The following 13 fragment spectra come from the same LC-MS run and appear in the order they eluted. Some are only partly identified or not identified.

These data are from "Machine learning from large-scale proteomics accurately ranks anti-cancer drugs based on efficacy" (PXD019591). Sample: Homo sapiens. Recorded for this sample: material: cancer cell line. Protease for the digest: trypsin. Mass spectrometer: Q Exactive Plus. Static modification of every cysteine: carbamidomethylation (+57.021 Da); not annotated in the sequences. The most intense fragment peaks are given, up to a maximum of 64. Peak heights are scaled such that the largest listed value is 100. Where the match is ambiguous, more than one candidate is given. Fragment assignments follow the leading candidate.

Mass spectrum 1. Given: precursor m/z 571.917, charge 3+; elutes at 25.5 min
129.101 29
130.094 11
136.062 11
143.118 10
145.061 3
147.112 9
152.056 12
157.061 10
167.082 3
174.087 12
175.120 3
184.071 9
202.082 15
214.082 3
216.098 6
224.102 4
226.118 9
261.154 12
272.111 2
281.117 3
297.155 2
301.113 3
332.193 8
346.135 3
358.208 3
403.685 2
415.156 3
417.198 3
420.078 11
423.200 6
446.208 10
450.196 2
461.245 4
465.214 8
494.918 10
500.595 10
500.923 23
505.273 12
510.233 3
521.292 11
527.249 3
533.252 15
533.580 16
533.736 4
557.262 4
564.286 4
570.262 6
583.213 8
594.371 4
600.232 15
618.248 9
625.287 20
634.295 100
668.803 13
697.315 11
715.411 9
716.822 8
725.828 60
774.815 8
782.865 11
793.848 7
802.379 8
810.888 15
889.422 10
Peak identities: y(1) +R 175.120 | y(5) 505.273 | y(7) +PL 715.411 | y(7)++ 358.208 | y(9)++ +HS(ph) 510.233 | b(2) +QS 216.098 | y(9)-H3PO4++ 461.245
Interpretation: QSPS(ph)SKHS(ph)PLTASAR, probability 40%; or QS(ph)PSSKHS(ph)PLTASAR, probability 25%; or QSPSS(ph)KHS(ph)PLTASAR, probability 25%
Positional isomers that this scan does not fully resolve.
Neutral mass: 1712.729 Da

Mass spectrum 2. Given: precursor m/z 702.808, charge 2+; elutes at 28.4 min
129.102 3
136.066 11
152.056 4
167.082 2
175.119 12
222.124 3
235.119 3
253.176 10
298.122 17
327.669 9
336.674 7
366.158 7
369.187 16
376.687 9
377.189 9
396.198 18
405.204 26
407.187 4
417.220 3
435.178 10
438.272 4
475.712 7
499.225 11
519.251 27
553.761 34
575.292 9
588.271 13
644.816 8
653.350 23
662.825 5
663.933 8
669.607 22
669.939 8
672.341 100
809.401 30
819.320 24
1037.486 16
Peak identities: y(1) +R 175.119 | y(4) +GGQ 417.220 | y(6) +SA 575.292 | y(7) +P 672.341 | y(7)++ 336.674 | y(8) +H 809.401 | y(8)++ 405.204 | y(10) +PM 1037.486 | y(10)++ 519.251 | y(7)-H2O++ 327.669 | y(8)-H2O++ 396.198 | y(11)-H3PO4++ 553.761 | internal HP 235.119 | internal PMH 366.158
Interpretation: ISS(ph)PMHPSAGGQR, probability 98%
Neutral mass: 1403.601 Da

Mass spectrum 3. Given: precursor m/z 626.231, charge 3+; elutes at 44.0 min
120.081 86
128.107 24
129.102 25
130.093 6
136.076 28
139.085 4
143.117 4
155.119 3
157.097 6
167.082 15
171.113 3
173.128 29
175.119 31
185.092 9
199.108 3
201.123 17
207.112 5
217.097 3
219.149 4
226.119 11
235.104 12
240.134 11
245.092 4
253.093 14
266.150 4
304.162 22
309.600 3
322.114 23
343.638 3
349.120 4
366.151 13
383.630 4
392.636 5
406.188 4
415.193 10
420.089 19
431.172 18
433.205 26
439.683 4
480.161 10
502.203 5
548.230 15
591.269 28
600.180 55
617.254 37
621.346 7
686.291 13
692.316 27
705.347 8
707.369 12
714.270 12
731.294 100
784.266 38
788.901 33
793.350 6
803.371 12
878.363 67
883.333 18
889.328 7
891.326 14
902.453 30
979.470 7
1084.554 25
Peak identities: y(1) +R 175.119 | y(2) +E 304.162 | y(3) +E 433.205 | y(4) +D 548.230 | b(2) +DH 253.093 | b(3) +S(ph) 420.089 | b(5)++ +PT 309.600 | y(3)-H2O 415.193 | y(5)-H3PO4 617.254 | y(6)-H3PO4 731.294 | y(6)-H3PO4++ 366.151 | y(7)-H3PO4 878.363 | y(7)-H3PO4++ 439.683 | y(7)-NH3++ 480.161 | b(3)-H3PO4 322.114 | b(5)-H2O 600.180 | b(6)-H2O++ 349.120 | b(7)-H2O 784.266 | b(7)-H2O++ 392.636 | b(8)-H3PO4 803.371 | b(8)-H2O 883.333 | internal PS-CO 157.097 | internal PS-H2O 167.082 | internal PT-CO 171.113 | internal PS 185.092 | internal PT 199.108 | imm F 120.081
Interpretation: DHS(ph)PTPSVFNS(ph)DEER, probability 98%
Neutral mass: 1875.671 Da

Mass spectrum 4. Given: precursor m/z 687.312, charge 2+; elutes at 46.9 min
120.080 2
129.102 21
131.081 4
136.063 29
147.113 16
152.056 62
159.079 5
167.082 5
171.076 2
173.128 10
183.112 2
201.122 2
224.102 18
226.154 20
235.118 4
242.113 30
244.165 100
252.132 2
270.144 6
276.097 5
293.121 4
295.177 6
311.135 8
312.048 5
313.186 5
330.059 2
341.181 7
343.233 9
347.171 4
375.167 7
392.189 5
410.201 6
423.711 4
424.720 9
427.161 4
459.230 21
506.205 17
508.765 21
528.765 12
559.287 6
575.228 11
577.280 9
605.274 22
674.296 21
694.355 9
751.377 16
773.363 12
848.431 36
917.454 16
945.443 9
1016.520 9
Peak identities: y(1) +K 147.113 | y(2) +P 244.165 | y(3) +V 343.233 | y(6) +GYM 694.355 | y(7) +G 751.377 | y(8) +P 848.431 | y(8)++ 424.720 | b(2) +AS 159.079 | y(1)-H2O 129.102 | y(2)-H2O 226.154 | y(9)-H3PO4 917.454 | y(9)-H3PO4++ 459.230 | y(10)-H3PO4 1016.520 | y(10)-H3PO4++ 508.765 | y(11)-H3PO4++ 559.287 | b(3)-H2O 242.113 | b(4)-H2O 341.181 | a(2) 131.081 | internal TV-CO 173.128 | internal TV-H2O 183.112 | internal TV 201.122 | internal PGGY 375.167 | internal PGGYM 506.205 | internal PGGYMV 605.274
Interpretation: ASTVS(ph)PGGYMVPK, probability 99%
Neutral mass: 1372.609 Da

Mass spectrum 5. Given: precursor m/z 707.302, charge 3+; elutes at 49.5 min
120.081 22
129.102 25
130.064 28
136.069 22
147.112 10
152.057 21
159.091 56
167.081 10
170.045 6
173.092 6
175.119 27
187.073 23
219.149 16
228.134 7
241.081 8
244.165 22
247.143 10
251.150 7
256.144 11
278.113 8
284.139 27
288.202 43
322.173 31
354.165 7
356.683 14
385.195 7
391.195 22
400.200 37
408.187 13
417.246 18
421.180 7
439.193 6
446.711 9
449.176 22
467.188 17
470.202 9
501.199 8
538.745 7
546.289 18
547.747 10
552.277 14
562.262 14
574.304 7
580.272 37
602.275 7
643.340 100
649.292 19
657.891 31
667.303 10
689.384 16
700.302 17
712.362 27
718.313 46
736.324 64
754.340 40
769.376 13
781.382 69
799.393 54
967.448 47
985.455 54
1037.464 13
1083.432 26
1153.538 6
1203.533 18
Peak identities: y(1) +R 175.119 | y(2) +L 288.202 | y(3) +E 417.246 | y(4) +E 546.289 | y(5) +P 643.340 | y(5)++ 322.173 | y(9) 1083.432 | b(4) 467.188 | b(5) +L 580.272 | b(6) +S 667.303 | b(7) +S 754.340 | b(9) +PW 1037.464 | b(10)++ +G 547.747 | y(6)-H3PO4 712.362 | y(6)-H3PO4++ 356.683 | y(7)-H3PO4 799.393 | y(7)-H3PO4++ 400.200 | y(9)-H3PO4 985.455 | b(4)-H2O 449.176 | b(5)-H2O 562.262 | b(6)-H2O 649.292 | b(7)-H2O 736.324 | b(10)-H2O++ 538.745 | a(2) 173.092 | a(4) 439.193 | a(5) 552.277 | internal HL 251.150 | internal PW-CO 256.144 | internal PW 284.139 | internal PWGE 470.202 | imm W 159.091
Interpretation: EAEHLSSPWGESS(ph)PEELR, probability 98%
Neutral mass: 2118.884 Da

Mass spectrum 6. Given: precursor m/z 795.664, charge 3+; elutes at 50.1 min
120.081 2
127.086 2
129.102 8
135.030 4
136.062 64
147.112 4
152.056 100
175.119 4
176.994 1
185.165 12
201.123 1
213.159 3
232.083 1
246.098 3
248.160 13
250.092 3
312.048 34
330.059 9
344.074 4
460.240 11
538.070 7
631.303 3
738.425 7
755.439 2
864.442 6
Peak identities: y(1) +K 147.112 | y(2) +T 248.160 | y(4) +PD 460.240 | y(7) +EFK 864.442 | b(2) +VI 213.159 | y(1)-H2O 129.102 | y(12)-H3PO4++ 631.303 | a(2) 185.165 | imm F 120.081
Interpretation: VIS(ph)DSESDIGGS(ph)DVEFKPDTK, probability 40%; or VISDS(ph)ESDIGGS(ph)DVEFKPDTK, probability 30%; or VISDSES(ph)DIGGS(ph)DVEFKPDTK, probability 5%; or another sequence or form, probability 25%
Positional isomers that this scan does not fully resolve.
Neutral mass: 2383.970 Da

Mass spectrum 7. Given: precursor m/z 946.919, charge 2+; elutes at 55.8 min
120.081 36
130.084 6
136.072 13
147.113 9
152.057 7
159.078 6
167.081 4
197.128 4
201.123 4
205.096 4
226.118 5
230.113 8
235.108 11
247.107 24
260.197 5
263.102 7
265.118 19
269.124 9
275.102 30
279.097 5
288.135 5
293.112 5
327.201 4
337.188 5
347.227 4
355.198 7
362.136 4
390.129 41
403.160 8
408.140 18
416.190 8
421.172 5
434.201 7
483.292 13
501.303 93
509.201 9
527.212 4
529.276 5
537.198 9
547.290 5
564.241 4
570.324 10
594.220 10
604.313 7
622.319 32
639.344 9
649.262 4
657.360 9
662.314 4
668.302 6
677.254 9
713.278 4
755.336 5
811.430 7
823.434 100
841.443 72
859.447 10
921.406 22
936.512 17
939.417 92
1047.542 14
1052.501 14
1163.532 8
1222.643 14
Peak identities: y(1) +K 147.113 | y(2) +L 260.197 | y(3) +S 347.227 | y(5) +PG 501.303 | y(6) +S(ph) 668.302 | y(7) +S 755.336 | y(9) +PS 939.417 | y(10) +L 1052.501 | b(2) +EY 293.112 | b(3) +D 408.140 | b(6) +FGT 713.278 | y(1)-NH3 130.084 | y(5)-H2O 483.292 | y(6)-H3PO4 570.324 | y(7)-H3PO4 657.360 | y(9)-H3PO4 841.443 | y(9)-H2O 921.406 | y(11)-NH3 1163.532 | b(2)-H2O 275.102 | b(3)-H2O 390.129 | b(4)-H2O 537.198 | b(5)-H2O 594.220 | a(2) 265.118 | internal GT 159.078 | internal SL 201.123 | internal FG 205.096 | internal TQ 230.113 | internal DF-CO 235.108 | internal DF 263.102 | internal YD 279.097 | internal PGSL 355.198 | internal DFGT 421.172 | internal FGTQ 434.201 | imm F 120.081
Interpretation: EYDFGTQLPSSS(ph)PGSLK, probability 98%
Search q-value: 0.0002
Neutral mass: 1891.823 Da

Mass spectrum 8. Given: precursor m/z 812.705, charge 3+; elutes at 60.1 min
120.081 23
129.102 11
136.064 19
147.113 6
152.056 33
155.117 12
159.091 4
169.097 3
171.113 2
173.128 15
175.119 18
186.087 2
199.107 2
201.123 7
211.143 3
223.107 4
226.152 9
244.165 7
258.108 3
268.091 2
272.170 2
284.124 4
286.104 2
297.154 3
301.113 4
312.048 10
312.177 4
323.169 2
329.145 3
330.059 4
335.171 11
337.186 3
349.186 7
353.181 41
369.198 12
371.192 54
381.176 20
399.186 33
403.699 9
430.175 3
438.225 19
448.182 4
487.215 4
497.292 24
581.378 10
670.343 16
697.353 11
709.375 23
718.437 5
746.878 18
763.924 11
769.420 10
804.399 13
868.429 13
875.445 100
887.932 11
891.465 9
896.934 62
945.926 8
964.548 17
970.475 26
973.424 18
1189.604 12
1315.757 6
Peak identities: y(1) +R 175.119 | y(2) +H 312.177 | y(3) +G 369.198 | y(4) +K 497.292 | y(6) +PD 709.375 | y(8) +PS(ph) 973.424 | y(8)++ 487.215 | y(19)++ 945.926 | b(3) +(pyro)-QSS 286.104 | b(4) +I 399.186 | y(7)-NH3++ 430.175 | y(8)-H3PO4 875.445 | y(8)-H3PO4++ 438.225 | y(12)-H3PO4 1189.604 | y(14)-H3PO4++ 697.353 | y(15)-H3PO4++ 746.878 | y(16)-H3PO4++ 804.399 | y(18)-H3PO4++ 868.429 | y(19)-H3PO4++ 896.934 | y(20)-H3PO4++ 970.475 | b(3)-H2O 268.091 | b(4)-H2O 381.176 | a(3) 258.108 | a(4) 371.192 | internal GI 171.113 | internal SI-CO 173.128 | internal GGA 186.087 | internal SI 201.123 | internal IP 211.143 | internal GGAD 301.113 | imm F 120.081
Interpretation: (pyro)-QSSIFGGADVGFSGGIPS(ph)PDKGHR, probability 99%
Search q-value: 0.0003
Neutral mass: 2435.093 Da

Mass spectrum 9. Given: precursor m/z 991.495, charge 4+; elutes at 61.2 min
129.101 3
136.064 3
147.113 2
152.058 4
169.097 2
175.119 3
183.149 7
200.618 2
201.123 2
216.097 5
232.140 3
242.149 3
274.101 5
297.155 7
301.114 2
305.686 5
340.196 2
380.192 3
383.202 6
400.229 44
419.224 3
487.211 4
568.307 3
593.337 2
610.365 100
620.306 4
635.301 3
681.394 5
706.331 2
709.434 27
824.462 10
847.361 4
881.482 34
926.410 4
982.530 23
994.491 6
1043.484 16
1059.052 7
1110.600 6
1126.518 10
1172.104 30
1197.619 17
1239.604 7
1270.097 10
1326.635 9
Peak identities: y(1) +R 175.119 | y(2) +G 232.140 | y(4) +PA 400.229 | y(4)++ 200.618 | y(6) +PL 610.365 | y(6)++ 305.686 | y(7) +V 709.434 | y(8) +D 824.462 | y(9) +G 881.482 | y(10) +T 982.530 | y(12) +SQ 1197.619 | b(2)++ +KK 129.101 | b(7) 926.410 | b(9) +TV 1126.518 | b(10) +I 1239.604 | b(10)++ 620.306 | b(17)++ 1043.484 | y(4)-NH3 383.202 | y(6)-NH3 593.337 | internal PA 169.097 | internal TV 201.123 | internal SQ 216.097 | internal IQ 242.149 | internal TGD 274.101 | internal PAQ 297.155 | internal PAQTGL 568.307
Interpretation: KKS(ph)MEELTVIQCTSQELPAQTGLLSQTGDVPLPAGR, probability 80%; or KKSMEELT(ph)VIQCTSQELPAQTGLLSQTGDVPLPAGR, probability 5%
Positional isomers that this scan does not fully resolve.
Neutral mass: 3961.951 Da

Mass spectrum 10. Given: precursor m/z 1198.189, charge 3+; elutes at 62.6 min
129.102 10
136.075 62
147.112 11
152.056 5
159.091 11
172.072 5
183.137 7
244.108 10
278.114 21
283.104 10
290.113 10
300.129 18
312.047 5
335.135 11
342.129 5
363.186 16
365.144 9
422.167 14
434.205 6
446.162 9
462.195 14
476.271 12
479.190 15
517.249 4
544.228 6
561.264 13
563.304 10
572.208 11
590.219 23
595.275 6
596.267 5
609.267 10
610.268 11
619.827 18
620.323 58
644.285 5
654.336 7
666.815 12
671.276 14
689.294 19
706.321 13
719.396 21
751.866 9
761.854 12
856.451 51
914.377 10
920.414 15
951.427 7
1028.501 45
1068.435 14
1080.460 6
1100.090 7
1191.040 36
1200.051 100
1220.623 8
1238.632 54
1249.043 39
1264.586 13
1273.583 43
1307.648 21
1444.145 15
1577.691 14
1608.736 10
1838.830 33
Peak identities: y(1) +K 147.112 | y(3) +SE 363.186 | y(4) +L 476.271 | y(5) +S 563.304 | y(6) +G 620.323 | y(7) +V 719.396 | y(8) +H 856.451 | y(10) +GD 1028.501 | y(12) +PL 1238.632 | y(12)++ 619.827 | y(15) +GDS(ph) 1577.691 | y(23)++ 1249.043 | y(26)++ +GWF 1444.145 | b(4) 422.167 | b(5) +G 479.190 | b(7) +QV 706.321 | y(1)-H2O 129.102 | y(12)-H2O 1220.623 | y(13)-H3PO4 1307.648 | y(13)-H3PO4++ 654.336 | y(16)-H3PO4 1608.736 | y(18)-H3PO4 1838.830 | y(23)-H3PO4++ 1200.051 | y(24)-H3PO4++ 1273.583 | b(3)-H2O 290.113 | b(6)-NH3 590.219 | b(7)-NH3 689.294 | internal NG 172.072 | internal GW 244.108 | internal YN 278.114 | internal NGQ 300.129 | internal YNG 335.135 | internal SYN 365.144 | internal PSNY 462.195 | internal PSNYV 561.264 | imm Y 136.075 | imm W 159.091
Interpretation: GSYNGQVGWFPSNYVTEEGDS(ph)PLGDHVGSLSEK, probability 99%
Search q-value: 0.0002
Neutral mass: 3591.545 Da

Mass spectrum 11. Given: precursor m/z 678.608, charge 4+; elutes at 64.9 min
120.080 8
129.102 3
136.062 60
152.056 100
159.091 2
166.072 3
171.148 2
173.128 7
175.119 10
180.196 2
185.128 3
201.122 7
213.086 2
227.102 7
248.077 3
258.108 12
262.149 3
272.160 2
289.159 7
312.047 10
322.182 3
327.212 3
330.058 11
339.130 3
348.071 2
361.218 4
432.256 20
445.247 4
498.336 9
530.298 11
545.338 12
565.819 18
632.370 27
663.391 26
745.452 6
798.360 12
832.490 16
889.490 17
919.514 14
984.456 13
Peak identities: y(1) +R 175.119 | y(2) +S 262.149 | y(3) +V 361.218 | y(4) +A 432.256 | y(5) +L 545.338 | y(6) +S 632.370 | y(7) +L 745.452 | y(8) +S 832.490 | y(9) +S 919.514 | b(3) +VAR 327.212 | b(7) 663.391 | b(9) +PE 889.490 | b(9)++ 445.247 | b(11)++ +LG 530.298 | b(12)++ +A 565.819 | internal SLA 272.160
Interpretation: VARPPAAPELGALGS(ph)PDLSSLSLAVSR, probability 98%
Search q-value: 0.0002
Neutral mass: 2710.403 Da

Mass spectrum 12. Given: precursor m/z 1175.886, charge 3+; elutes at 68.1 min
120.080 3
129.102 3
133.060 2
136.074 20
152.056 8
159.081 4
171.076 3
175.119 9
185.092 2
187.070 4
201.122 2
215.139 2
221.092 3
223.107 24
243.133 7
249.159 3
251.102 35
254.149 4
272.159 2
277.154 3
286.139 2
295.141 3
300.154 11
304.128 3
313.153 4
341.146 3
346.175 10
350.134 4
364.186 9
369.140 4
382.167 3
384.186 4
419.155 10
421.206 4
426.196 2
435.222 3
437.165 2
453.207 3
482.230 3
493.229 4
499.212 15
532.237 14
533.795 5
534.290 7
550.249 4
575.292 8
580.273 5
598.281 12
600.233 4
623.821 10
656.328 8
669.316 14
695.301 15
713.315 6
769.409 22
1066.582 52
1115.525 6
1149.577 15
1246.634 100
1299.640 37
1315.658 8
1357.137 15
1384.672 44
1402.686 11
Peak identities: y(1) +R 175.119 | y(5) 656.328 | y(6) +L 769.409 | y(10) 1149.577 | y(10)++ 575.292 | y(11) +P 1246.634 | y(11)++ 623.821 | b(2) +SY 251.102 | b(3) +I 364.186 | b(4) +E 493.229 | b(5) +G 550.249 | b(6) +Y 713.315 | y(12)-H3PO4 1315.658 | y(13)-H3PO4 1402.686 | b(3)-H2O 346.175 | b(5)-H2O 532.237 | b(6)-H2O 695.301 | a(2) 223.107 | internal PS 185.092 | internal EG 187.070 | internal IE-CO 215.139 | internal GY 221.092 | internal IE 243.133 | internal YI-CO 249.159 | internal YI 277.154 | internal ADV 286.139 | internal IEG 300.154 | internal EGY 350.134 | internal PSQA 384.186 | internal PSQAD 499.212 | internal PSQADV 598.281 | imm F 120.080 | imm Y 136.074
Interpretation: SYIEGYVPSQADVAVFEAVSS(ph)PPPADLCHALR, probability 85%; or another sequence or form, probability 15%
Neutral mass: 3524.636 Da

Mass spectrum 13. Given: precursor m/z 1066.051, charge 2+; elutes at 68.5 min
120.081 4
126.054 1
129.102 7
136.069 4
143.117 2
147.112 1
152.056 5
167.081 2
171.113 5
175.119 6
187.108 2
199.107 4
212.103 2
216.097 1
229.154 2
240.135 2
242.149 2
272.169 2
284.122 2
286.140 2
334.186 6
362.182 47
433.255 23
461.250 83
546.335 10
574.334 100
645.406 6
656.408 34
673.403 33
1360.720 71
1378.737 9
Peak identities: y(1) +R 175.119 | y(6) 656.408 | b(3) +(pyro)-QLH 362.182 | b(4) +V 461.250 | b(5) +L 574.334 | b(6) +V 673.403 | y(13)-H3PO4 1360.720 | a(3) 334.186 | a(4) 433.255 | a(6) 645.406 | internal GL-CO 143.117 | internal GL 171.113 | internal PT 199.107
Interpretation: (pyro)-QLHVLVPQS(ph)PPTDLPGLTR, probability 70%; or (pyro)-QLHVLVPQSPPT(ph)DLPGLTR, probability 20%
Positional isomers that this scan does not fully resolve.
Neutral mass: 2130.087 Da